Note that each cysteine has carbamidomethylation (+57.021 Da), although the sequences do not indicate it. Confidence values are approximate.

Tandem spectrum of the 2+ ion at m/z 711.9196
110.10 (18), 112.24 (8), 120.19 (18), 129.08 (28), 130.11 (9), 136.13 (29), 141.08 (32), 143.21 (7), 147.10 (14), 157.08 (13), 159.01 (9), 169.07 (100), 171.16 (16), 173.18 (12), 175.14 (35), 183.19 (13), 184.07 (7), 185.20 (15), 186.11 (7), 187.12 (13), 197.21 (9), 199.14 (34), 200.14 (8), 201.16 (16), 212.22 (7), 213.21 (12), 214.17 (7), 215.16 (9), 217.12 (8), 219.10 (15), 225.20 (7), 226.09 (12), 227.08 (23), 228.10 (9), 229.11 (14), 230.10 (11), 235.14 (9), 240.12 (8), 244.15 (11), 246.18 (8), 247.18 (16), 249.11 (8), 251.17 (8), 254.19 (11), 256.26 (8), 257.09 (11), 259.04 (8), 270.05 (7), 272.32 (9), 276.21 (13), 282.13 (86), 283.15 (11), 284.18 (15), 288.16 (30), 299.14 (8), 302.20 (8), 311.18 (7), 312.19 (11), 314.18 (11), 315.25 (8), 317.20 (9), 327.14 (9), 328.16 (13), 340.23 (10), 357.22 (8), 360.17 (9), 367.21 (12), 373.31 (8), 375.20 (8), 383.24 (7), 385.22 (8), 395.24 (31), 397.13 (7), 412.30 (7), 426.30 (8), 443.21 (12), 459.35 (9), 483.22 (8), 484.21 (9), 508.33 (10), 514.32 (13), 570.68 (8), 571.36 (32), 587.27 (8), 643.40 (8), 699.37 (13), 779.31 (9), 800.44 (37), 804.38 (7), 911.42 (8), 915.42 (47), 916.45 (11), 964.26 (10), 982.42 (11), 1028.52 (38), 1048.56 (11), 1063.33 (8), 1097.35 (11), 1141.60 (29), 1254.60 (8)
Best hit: [Delta:H(2)C(2)]-AAILLDTKGPEIR
Confidence in the match: high, 85%
Modified residues: an acetaldehyde adduct on the N-terminus
Monoisotopic mass: 1421.8242 Da
Precursor mass error: +0.3 ppm
Share of listed intensity explained: 40%
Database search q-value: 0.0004
Observed mass: 1421.825 Da
Order not shown by the fragments: A1-A2, P10-E11
Peaks accounted for: 175.14: y1; 288.16: y2; 514.32: y4; 571.36: y5; 699.37: y6; 800.44: y7; 915.42: y8; 1028.52: y9; 1141.60: y10; 1254.60: y11; 169.07: b2; 282.13: b3; 395.24: b4; 508.33: b5; 157.08: y1-H2O; 141.08: a2; 254.19: a3; 367.21: a4; 916.45: y8 isotope

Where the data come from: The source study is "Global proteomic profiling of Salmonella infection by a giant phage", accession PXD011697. The sample was prepared from Salmonella phage SPN3US. Conditions of this sample: material: cells; medium: M9CA medium with glucose. Proteolysis was carried out with trypsin. The data come from Orbitrap Fusion Lumos. Low-resolution MS/MS; allow 0.5 m/z on fragment masses.